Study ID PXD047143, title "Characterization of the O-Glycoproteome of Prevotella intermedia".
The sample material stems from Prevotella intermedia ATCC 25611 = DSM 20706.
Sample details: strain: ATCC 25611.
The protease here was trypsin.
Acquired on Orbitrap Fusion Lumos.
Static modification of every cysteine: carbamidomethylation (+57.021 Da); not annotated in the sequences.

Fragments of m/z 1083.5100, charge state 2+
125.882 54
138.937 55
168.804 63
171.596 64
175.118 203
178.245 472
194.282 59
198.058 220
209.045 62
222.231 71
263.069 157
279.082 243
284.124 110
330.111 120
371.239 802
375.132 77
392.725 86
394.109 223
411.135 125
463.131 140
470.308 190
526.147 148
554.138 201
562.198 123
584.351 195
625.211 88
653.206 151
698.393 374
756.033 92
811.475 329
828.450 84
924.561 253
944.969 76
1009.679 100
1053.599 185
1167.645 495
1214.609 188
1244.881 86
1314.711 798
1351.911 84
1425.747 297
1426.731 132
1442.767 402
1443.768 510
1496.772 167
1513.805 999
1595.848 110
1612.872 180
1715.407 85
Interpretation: M(ox)MDCVAQFNELLNNVPVR [0.50]; or MM(ox)DCVAQFNELLNNVPVR [0.45]
Localization is not certain.
Matched peaks, assuming the first: 1513.805 = y13, 371.239 = y3, 1314.711 = y11, 1443.768 = y12 isotope, 1167.645 = y10, 1442.767 = y12, 698.393 = y6, 811.475 = y7, 1425.747 = y12-17, 924.561 = y8, 279.082 = b2, 394.109 = b3, 175.118 = y1, 554.138 = b4, 584.351 = y5, 470.308 = y4, 1053.599 = y9, 1612.872 = y14, 1496.772 = y13-17, 653.206 = b5, 526.147 = a4, 330.111 = b3-64, 1595.848 = y14-17, 625.211 = a5, 375.132 = int. DCV